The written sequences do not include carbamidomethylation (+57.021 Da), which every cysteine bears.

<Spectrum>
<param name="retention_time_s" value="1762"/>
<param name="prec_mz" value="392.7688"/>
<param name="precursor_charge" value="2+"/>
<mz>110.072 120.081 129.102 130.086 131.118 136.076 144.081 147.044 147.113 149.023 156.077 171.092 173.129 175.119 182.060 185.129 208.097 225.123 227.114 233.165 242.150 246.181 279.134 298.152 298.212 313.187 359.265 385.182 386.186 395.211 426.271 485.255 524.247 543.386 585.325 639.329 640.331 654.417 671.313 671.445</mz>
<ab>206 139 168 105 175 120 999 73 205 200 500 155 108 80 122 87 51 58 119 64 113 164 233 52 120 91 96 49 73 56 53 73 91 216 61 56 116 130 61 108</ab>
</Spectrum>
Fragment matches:
y1 147.113
y2 246.181
y3 359.265
y5 543.386
y6 671.445
b2 242.150
b3 313.187
b4 426.271
y1-H2O 129.102
y1-NH3 130.086
y6-NH3 654.417
b2-NH3 225.123
int(AII) 298.212
Best match: LQAIIVK
Conf.: almost certain
Modified residues: none
Elemental formula: C37H69N9O9
Matched intensity: 28%
Protein: Probable acyl-CoA dehydrogenase FadE23 (fadE23, P95186)
Taxon: Mycobacterium tuberculosis
Residues the ladder does not order: none

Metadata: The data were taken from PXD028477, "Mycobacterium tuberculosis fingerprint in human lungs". The study covers Homo sapiens and Mycobacterium tuberculosis H37Rv. Conditions of this sample: material: exhaled breath condensate; extract: total protein, trypsin digest. Enzyme used for proteolysis: trypsin. Measured on Q Exactive HF-X.